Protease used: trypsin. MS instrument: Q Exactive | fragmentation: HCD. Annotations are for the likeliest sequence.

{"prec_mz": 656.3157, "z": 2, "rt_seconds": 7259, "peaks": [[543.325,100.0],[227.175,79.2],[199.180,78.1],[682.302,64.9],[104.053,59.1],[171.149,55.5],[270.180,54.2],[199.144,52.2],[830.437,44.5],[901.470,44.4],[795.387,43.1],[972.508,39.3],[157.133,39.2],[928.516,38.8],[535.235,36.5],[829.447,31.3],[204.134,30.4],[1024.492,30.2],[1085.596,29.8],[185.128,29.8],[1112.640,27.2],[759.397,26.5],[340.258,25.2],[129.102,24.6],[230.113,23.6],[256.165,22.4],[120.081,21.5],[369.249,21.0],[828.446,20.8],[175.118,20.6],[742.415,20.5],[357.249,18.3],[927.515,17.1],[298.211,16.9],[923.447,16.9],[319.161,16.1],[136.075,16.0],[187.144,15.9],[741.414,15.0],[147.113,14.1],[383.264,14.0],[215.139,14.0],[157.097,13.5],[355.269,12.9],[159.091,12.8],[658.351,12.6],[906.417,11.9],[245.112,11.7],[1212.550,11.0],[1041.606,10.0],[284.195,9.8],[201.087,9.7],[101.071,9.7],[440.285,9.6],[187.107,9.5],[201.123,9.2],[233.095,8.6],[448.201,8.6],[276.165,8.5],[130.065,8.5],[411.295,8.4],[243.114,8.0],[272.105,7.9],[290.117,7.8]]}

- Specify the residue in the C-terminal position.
  It is lysine (K).

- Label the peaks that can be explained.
  147.113 y1 | 204.134 y2 | 319.161 y3 | 448.201 y4 | 535.235 y5 | 682.302 y6 | 795.387 y7 | 923.447 y8 | 1024.492 y9 | 1212.550 y11 | 157.097 b2 | 187.107 y2-NH3 | 906.417 y8-NH3 | 129.102 a2 | 272.105 int. GMT-H2O | 290.117 int. GMT | 101.071 imm. Q | 104.053 imm. M | 120.081 imm. F

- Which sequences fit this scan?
  1. VGMTQIFSEDGK 0.99
Probable second peptide in the scan: VVAIVSPESAPIK, 2+, precursor 655.39. Ions: 199.144 b2 | 270.180 b3 | 357.249 y3 | 383.264 b4 | 741.414 y7 | 828.446 y8 | 927.515 y9